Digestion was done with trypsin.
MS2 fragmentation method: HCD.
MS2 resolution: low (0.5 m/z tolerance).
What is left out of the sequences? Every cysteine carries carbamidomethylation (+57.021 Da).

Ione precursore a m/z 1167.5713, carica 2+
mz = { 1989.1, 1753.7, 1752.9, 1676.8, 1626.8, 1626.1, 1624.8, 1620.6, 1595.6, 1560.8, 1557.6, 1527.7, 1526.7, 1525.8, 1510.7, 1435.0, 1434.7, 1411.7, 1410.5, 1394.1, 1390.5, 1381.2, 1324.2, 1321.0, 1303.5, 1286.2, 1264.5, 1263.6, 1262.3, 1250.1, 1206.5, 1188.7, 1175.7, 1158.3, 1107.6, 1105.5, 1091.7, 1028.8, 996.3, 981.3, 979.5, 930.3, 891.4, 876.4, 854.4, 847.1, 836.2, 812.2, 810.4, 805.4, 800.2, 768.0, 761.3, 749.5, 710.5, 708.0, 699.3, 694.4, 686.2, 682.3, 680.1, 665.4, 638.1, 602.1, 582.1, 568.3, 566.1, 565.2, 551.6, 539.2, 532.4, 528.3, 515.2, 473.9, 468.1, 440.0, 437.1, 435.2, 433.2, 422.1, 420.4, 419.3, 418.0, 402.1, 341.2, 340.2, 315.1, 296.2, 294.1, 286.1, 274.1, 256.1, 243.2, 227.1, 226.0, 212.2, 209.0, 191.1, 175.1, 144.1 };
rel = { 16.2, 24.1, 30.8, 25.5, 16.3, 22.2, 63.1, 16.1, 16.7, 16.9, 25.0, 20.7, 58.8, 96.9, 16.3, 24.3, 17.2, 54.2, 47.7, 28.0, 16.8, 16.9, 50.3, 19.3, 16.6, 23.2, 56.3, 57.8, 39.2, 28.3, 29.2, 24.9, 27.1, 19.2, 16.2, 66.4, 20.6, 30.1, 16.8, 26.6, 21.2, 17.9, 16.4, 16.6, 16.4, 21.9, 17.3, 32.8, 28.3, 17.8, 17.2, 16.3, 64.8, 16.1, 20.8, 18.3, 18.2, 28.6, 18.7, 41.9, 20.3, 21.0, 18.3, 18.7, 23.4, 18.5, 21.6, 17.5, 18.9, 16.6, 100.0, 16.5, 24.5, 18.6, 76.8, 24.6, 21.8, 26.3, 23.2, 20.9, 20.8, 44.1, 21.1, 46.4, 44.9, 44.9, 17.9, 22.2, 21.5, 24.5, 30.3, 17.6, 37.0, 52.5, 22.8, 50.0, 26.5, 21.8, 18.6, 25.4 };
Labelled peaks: y1 (175.1) | b2 (243.2) | b3 (340.2) | y3 (419.3) | y4 (532.4) | b13²⁺ (694.4) | b6 (710.5) | y7 (761.3) | y11 (1105.5) | y12 (1206.5) | y13 (1263.6) | y13 iso1 (1264.5) | y14 (1410.5) | y15 (1525.8) | y15 iso1 (1526.7) | y16 (1624.8) | y17 (1752.9)
Candidate peptides:
  KNPELQVDFGTGTGEGGDIPFR [99%]
Mods: none
Mass error: -0.3 ppm
Explained intensity: 30%
Stretches of unproven order: K1-N2, E4-L5, G12-T13, G14-E15, G16-D18, P20-F21